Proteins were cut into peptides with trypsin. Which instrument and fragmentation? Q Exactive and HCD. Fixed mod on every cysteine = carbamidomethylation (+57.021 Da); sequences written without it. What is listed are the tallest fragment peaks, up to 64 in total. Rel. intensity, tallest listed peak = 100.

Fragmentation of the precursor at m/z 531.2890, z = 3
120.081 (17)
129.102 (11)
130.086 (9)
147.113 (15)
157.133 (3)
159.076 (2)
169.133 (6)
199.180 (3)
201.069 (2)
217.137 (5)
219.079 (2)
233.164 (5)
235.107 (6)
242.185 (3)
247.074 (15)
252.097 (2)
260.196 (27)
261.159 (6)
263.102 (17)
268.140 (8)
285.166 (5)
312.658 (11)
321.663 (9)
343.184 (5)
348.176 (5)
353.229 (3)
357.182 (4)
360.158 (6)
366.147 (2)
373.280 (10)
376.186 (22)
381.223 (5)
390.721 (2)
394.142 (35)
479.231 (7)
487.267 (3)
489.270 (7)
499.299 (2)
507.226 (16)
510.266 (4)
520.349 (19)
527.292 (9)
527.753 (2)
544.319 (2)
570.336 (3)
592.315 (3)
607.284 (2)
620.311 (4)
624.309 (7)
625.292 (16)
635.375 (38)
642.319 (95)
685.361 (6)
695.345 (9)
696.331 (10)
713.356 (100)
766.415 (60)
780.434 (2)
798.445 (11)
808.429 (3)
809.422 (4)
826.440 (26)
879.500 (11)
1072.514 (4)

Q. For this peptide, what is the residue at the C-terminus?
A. K, that is, lysine.

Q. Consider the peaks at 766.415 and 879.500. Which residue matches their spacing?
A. The difference is 113.085, which corresponds to leucine or isoleucine (L/I), residue mass 113.084.

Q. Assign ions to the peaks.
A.
| m/z | ion |
|---|---|
| 147.113 | y1 +K |
| 260.196 | y2 +L |
| 373.280 | y3 +L |
| 520.349 | y4 +F |
| 635.375 | y5 +D |
| 766.415 | y6 +M |
| 879.500 | y7 +L |
| 285.166 | b2 +QR |
| 527.292 | b4 +IE |
| 642.319 | b5 +D |
| 321.663 | b5(2+) |
| 713.356 | b6 +A |
| 357.182 | b6(2+) |
| 826.440 | b7 +L |
| 1072.514 | b9 +MD |
| 129.102 | y1-H2O |
| 130.086 | y1-NH3 |
| 242.185 | y2-H2O |
| 268.140 | b2-NH3 |
| 381.223 | b3-NH3 |
| 510.266 | b4-NH3 |
| 624.309 | b5-H2O |
| 625.292 | b5-NH3 |
| 312.658 | b5-H2O(2+) |
| 695.345 | b6-H2O |
| 696.331 | b6-NH3 |
| 348.176 | b6-H2O(2+) |
| 808.429 | b7-H2O |
| 527.753 | b9-H2O(2+) |
| 499.299 | a4 |
| 685.361 | a6 |
| 798.445 | a7 |
| 219.079 | int MD-CO |
| 233.164 | int FL-CO |
| 235.107 | int DF-CO |
| 247.074 | int MD |
| 261.159 | int FL |
| 263.102 | int DF |
| 360.158 | int LMD |
| 376.186 | int DFL |
| 394.142 | int MDF |
| 489.270 | int DFLL |
| 507.226 | int LMDF |
| 120.081 | imm. F |

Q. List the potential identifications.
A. QRIEDALMDFLLK
How sure: 0.99